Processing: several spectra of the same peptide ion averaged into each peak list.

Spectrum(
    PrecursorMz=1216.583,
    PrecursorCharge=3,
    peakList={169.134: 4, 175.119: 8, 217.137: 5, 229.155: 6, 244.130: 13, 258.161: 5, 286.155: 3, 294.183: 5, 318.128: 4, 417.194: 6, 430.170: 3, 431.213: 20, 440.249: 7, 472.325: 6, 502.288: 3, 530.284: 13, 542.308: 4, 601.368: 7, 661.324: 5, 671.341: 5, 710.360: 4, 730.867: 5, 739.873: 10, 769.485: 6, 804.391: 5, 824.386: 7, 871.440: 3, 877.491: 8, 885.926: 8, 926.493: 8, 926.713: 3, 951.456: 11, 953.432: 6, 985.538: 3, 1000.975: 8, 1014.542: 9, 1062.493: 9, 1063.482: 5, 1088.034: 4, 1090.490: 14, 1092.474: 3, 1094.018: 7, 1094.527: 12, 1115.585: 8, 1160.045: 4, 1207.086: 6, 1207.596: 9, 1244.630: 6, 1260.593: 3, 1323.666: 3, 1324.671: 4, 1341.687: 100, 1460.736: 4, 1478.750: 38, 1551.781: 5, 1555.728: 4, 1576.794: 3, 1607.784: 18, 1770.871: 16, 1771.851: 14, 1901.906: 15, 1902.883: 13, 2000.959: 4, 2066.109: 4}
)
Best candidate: IALGGGSPM[Oxidation]DAAKIM[Oxidation]W[Oxidation]VMYEHPETHFEELALR, probability 0.75; IALGGGSP[Oxidation]M[Oxidation]DAAKIM[Oxidation]WVMYEHPETHFEELALR, probability 0.15
These differ only in where the modification sits.
Protein match: Bifunctional aldehyde-alcohol dehydrogenase AdhE (adhE, P0A9Q7)
Assigned peaks for the leading candidate: 1341.687 -> y11, 1478.750 -> y12, 1607.784 -> y13, 1770.871 -> y14, 1901.906 -> y15, 1771.851 -> y14+i, 1902.883 -> y15+i, 951.456 -> y15²⁺, 739.873 -> y12²⁺, 1014.542 -> y8, 1000.975 -> y16²⁺, 1115.585 -> y9, 877.491 -> y7, 885.926 -> y14²⁺, 175.119 -> y1, 601.368 -> y5, 824.386 -> b16²⁺, 472.325 -> y4, 1244.630 -> y10, 804.391 -> y13²⁺, 671.341 -> y11²⁺, 730.867 -> y12-H2O²⁺, 2000.959 -> y16, 1324.671 -> y11-NH3, 1460.736 -> y12-H2O, 1323.666 -> y11-H2O, 430.170 -> int(YEH)

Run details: Taxon: Escherichia coli. Dissociation method: HCD.